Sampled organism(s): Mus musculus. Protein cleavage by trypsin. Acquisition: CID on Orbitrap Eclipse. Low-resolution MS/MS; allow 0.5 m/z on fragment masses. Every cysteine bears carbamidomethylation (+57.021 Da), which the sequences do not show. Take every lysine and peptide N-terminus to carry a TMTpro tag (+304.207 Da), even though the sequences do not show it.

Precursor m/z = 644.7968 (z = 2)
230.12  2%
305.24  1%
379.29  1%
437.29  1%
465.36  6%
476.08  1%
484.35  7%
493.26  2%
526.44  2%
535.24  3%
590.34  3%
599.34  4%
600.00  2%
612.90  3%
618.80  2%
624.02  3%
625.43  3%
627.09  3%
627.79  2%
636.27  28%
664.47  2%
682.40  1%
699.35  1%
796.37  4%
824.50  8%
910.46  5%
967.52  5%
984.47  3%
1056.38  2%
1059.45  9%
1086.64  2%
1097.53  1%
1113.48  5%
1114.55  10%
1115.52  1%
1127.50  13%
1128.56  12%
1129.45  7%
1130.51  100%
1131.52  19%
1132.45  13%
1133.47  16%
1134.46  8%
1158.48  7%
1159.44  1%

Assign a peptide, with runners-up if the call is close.
CCGNNGFR
Confidence in the match: high
Other contenders: -

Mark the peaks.
379.29 → y3
465.36 → b1
590.34 → y5-NH3
625.43 → b2
682.40 → b3
796.37 → b4
824.50 → y7
910.46 → b5
967.52 → b6
1114.55 → b7
1115.52 → b7 isotope